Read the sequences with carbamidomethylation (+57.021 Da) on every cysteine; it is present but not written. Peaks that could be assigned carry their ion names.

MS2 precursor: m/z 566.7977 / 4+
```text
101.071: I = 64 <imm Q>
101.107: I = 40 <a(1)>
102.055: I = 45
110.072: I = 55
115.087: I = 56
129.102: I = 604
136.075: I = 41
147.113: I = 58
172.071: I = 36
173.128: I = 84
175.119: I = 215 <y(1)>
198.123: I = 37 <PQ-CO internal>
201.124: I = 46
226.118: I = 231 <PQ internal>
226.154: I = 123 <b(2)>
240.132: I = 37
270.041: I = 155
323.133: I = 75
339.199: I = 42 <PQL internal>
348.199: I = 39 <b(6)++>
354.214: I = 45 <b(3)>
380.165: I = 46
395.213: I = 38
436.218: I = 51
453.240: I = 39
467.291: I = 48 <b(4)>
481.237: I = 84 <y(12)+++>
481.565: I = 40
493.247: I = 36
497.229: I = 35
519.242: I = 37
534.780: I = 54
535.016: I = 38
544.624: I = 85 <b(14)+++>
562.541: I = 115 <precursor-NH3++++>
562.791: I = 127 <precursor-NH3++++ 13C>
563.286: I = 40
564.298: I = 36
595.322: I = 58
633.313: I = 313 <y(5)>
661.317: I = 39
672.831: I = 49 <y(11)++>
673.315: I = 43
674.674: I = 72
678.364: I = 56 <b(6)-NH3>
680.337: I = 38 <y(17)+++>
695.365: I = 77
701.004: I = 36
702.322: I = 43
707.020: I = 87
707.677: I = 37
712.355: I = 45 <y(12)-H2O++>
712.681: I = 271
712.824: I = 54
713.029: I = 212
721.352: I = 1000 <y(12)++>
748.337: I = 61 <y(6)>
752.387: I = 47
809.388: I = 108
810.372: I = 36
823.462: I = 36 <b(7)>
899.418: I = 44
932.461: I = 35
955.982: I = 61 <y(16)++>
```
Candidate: KPQLNNKPQRPSQN[+0.9840]GCQIR, 98%
Modified residues: deamidation on N14
Formula: C93H158N34O30S
Mass error: +0.6 ppm
Share of listed intensity explained: 49%
From protein: Paired amphipathic helix protein Sin3a (SIN3A, Q96ST3)
Neutral mass: 2263.162 Da
Order not shown by the fragments: K1-P2, Q9-Q13, G15-I18

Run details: Sample organism: Homo sapiens. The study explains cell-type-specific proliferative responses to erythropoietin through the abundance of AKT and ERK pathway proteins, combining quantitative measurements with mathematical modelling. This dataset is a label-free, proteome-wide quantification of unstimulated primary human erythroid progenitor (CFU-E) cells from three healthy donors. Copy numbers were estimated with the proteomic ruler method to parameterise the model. Experimental condition: strain: primary erythroid progenitor (CFU-E) cells; material: whole cell lysate; clinical group: healthy donor; treatment: unstimulated, growth factor deprived; method: label-free LC-MS/MS, Q Exactive. The proteins underwent trypsin digestion. Fragmentation was done with HCD.